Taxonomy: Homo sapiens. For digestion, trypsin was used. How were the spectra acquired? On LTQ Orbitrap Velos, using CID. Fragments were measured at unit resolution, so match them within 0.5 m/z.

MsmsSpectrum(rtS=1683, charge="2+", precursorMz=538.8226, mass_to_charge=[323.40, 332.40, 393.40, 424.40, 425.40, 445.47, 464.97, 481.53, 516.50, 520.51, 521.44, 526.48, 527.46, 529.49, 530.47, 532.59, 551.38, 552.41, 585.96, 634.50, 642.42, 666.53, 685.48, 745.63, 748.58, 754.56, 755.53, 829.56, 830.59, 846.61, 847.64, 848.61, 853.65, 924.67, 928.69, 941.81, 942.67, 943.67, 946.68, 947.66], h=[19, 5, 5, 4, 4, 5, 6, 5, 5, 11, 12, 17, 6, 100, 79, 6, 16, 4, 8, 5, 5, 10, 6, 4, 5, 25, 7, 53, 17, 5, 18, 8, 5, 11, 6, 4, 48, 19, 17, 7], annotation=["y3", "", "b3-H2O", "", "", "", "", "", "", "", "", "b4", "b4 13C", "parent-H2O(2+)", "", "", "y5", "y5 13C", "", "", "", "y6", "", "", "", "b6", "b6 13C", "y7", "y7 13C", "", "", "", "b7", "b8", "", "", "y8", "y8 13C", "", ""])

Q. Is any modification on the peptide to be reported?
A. Modified: yes (a heavy SILAC label on K1 and a heavy SILAC label on K9).

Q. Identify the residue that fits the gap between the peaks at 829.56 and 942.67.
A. The gap is 113.11, which matches leucine or isoleucine (L/I), residue mass 113.08.

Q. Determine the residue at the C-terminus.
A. K (lysine).

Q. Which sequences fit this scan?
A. K[+6.0201]LYDIDVAK[+6.0201] (confidence 99%)

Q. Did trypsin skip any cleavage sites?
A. No missed cleavages.

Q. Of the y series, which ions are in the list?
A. y3, y5, y6, y7 and y8.